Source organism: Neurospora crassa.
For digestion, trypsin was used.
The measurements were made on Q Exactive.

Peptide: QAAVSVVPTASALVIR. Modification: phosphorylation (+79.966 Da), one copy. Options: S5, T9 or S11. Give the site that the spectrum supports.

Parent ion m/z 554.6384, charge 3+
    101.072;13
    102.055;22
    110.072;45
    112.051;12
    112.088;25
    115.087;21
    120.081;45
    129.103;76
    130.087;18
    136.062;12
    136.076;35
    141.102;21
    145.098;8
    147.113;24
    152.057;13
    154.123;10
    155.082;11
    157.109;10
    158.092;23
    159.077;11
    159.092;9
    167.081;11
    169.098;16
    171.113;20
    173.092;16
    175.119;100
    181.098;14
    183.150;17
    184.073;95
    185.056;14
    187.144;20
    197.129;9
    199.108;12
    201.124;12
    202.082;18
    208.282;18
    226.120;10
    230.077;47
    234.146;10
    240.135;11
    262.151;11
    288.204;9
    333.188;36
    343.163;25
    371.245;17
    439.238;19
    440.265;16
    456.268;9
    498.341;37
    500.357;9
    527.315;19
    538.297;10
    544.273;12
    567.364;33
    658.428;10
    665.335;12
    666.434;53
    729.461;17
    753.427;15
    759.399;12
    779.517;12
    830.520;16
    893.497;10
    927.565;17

The modification resides on S5; written in full, QAAVS[Phospho]VVPTASALVIR. The signal assigned to y8 at 830.520 and y9 at 927.565 is compatible with S5 and not with T9. S5 accounts for y7 at 729.461, y8 at 830.520 and y9 at 927.565, which S11 cannot do.

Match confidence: near certain
Ions assigned: 101.072 (a1), 112.088 (imm(R-NH3)), 157.109 (y1-H2O), 158.092 (y1-NH3), 175.119 (y1), 288.204 (y2), 439.238 (b5-H3PO4), 500.357 (y4), 538.297 (b6-H3PO4), 658.428 (y6), 729.461 (y7), 830.520 (y8), 927.565 (y9)